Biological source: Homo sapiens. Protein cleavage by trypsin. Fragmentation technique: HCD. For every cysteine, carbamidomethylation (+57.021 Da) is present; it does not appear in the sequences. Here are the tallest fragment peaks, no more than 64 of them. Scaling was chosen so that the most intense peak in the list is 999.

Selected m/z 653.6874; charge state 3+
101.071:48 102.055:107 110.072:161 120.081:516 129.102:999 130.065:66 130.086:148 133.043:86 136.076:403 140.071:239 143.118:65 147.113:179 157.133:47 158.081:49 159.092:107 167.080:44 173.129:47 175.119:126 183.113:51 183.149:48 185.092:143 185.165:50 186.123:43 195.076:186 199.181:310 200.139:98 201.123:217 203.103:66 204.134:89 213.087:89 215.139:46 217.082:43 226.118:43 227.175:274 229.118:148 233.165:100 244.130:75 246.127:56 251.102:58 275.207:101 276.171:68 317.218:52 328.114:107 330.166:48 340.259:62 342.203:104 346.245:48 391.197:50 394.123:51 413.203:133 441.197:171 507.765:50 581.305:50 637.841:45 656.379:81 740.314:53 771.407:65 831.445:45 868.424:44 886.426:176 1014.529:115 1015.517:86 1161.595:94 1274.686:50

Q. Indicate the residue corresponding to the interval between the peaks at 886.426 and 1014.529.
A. Gap 128.103: lysine (K), residue mass 128.095.

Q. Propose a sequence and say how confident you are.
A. ETDLLILFKDDYFAKK
Assignment confidence: near certain

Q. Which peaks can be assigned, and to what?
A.
147.113  y1
275.207  y2
346.245  y3
656.379  y5
771.407  y6
886.426  y7
1014.529  y8
507.765  y8 2+
1161.595  y9
581.305  y9 2+
1274.686  y10
637.841  y10 2+
129.102  y1-H2O
130.086  y1-NH3
868.424  y7-H2O
213.087  b2-H2O
328.114  b3-H2O
441.197  b4-H2O
102.055  a1
203.103  a2
330.166  internal TDL
340.259  internal LLI
342.203  internal DLL
391.197  internal FKD
394.123  internal DDY
120.081  F immonium
136.076  Y immonium

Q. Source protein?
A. Lupus La protein (SSB, P05455), residues 177 to 192.

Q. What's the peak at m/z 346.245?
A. Ion: y3. m/z: 346.245. Corresponds to the last 3 residues (AKK), charge 1+.

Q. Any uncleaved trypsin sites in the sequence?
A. It contains 2, located after K9 and K15.

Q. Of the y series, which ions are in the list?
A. y1, y2, y3, y5, y6, y7, y8, y9 and y10.